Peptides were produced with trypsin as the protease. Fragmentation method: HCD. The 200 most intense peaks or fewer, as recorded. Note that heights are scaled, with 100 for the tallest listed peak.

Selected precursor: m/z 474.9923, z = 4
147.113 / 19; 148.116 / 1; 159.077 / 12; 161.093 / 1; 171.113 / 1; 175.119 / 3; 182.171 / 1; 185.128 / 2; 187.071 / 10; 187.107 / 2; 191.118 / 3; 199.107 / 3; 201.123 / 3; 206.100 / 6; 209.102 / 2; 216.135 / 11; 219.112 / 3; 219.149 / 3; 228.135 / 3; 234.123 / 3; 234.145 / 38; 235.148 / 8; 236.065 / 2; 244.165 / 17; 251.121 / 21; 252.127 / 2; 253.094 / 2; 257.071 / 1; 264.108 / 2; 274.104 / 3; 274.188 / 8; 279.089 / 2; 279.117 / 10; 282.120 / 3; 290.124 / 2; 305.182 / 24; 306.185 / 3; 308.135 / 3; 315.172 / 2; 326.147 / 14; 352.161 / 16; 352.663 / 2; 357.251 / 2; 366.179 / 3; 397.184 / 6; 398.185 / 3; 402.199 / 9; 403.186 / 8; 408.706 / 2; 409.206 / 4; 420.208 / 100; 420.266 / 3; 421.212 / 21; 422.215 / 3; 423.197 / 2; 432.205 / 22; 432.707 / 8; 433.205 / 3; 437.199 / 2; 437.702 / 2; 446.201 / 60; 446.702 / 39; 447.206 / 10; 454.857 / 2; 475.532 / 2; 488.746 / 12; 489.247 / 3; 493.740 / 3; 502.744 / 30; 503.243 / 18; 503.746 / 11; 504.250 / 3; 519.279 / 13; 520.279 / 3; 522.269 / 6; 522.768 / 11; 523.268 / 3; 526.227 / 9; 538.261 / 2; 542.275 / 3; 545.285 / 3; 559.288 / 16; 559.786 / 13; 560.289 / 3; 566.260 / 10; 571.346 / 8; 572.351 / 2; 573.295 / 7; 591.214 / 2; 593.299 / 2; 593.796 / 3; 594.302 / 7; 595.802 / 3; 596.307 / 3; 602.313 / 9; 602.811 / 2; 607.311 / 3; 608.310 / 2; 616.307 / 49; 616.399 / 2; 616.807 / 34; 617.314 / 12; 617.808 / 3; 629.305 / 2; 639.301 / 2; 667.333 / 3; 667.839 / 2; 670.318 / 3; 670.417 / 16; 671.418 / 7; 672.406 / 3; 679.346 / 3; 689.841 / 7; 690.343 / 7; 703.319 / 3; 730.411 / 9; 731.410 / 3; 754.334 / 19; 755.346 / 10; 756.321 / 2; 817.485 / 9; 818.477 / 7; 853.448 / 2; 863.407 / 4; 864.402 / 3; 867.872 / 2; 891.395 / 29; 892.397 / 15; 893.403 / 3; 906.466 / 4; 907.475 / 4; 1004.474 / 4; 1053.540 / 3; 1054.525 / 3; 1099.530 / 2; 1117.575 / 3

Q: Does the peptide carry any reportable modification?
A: No, nothing to report.

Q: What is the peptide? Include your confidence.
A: STHAELDHILNFVDASK - 99%

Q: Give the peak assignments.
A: y4 at 420.208, b8++ at 446.201, b11++ at 616.307, b8++ 13C at 446.702, y2 at 234.145, b11++ 13C at 616.807, b9++ at 502.744, b8 at 891.395, y3 at 305.182, y4 13C at 421.212, b7 at 754.334, y1 at 147.113, b9++ 13C at 503.243, b10++ at 559.288, b8 13C at 892.397, b3 at 326.147, y5 at 519.279, b10++ 13C at 559.786, b11++ 13C2 at 617.314, internal AS at 159.077, y2-H2O at 216.135, b9++ 13C2 at 503.746, b8++ 13C2 at 447.206, internal DA at 187.071, y4-H2O at 402.199, b5 at 526.227, y2 13C at 235.148, y4-NH3 at 403.186, b12++ at 689.841, b12++ 13C at 690.343, b4 at 397.184, b9 at 1004.474, a8 at 863.407, b9-H2O++ at 493.740, internal DAS at 274.104, internal LDH at 366.179, y4 13C2 at 422.215, y5 13C at 520.279, b10 at 1117.575, b8 13C2 at 893.403, b9++ 13C3 at 504.250, y3 13C at 306.185, b10++ 13C2 at 560.289, internal FVDA at 433.205, internal LN at 228.135, b3-H2O at 308.135, b4 13C at 398.185, b8-H2O++ at 437.199, b8-H2O++ 13C at 437.702, internal HA at 209.102, internal DH at 253.094, y1 13C at 148.116, a2 at 161.093

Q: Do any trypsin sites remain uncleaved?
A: Missed cleavages: none.